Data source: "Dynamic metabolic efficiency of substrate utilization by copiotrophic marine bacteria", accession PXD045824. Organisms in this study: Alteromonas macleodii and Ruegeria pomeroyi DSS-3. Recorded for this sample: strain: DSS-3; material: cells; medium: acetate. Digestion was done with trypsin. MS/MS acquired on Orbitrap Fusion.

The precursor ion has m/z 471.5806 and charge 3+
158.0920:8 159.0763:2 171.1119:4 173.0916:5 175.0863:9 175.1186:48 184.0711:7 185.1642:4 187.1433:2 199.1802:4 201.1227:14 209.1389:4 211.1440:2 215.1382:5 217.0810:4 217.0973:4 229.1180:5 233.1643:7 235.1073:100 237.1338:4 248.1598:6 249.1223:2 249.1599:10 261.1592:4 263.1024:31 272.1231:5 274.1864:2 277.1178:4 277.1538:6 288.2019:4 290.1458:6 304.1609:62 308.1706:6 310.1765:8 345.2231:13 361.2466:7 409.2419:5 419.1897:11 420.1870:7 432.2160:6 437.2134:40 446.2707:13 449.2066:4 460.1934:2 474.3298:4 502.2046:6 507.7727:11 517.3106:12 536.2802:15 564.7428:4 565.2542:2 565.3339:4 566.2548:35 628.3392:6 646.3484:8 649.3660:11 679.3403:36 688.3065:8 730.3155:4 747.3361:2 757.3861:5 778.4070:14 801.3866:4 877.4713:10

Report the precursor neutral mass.
Subtract 1.00728 from the m/z and multiply the result by 3: 1411.720 Da.

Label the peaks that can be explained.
[(158.0920, "y1-NH3+"), (175.1186, "y1+"), (290.1458, "y2+"), (308.1706, "int GLH"), (420.1870, "y3-NH3+"), (437.2134, "y3+"), (507.7727, "y8++"), (536.2802, "y4+"), (649.3660, "y5+"), (747.3361, "b7-NH3+"), (778.4070, "y6+"), (877.4713, "y7+")]

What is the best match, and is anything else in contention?
NNGLHVELVFDR, 99%
Probably mixed in: LYTDFEEATGIR, charge 3, m/z 472.23; its peaks: b2+ 277.1538, y2+ 288.2019, y3+ 345.2231, y4+ 446.2707, y5+ 517.3106, y6+ 646.3484